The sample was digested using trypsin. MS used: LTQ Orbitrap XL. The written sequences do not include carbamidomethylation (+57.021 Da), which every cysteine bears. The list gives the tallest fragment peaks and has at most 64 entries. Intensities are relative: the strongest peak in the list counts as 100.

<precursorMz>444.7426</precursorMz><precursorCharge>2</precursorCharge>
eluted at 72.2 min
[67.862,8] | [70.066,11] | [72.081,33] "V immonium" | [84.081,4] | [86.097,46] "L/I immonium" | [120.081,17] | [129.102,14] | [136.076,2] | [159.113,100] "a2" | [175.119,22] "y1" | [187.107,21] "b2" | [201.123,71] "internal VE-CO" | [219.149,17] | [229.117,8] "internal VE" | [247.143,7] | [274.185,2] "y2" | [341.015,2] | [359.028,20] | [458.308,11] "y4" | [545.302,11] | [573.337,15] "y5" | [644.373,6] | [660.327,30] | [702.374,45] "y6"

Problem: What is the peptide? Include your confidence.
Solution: SVEDAIVR, probability 99%

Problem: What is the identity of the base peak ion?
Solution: The peak at m/z 159.113 is the ion a2, which here means the first 2 residues (SV), charge 1+, minus CO.

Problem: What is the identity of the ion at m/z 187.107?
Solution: Identity of m/z 187.107: b2 - the first 2 residues (SV), charge 1+.

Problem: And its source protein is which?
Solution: Signal transduction protein (PP_5311, Q88C72), residues 249 to 256.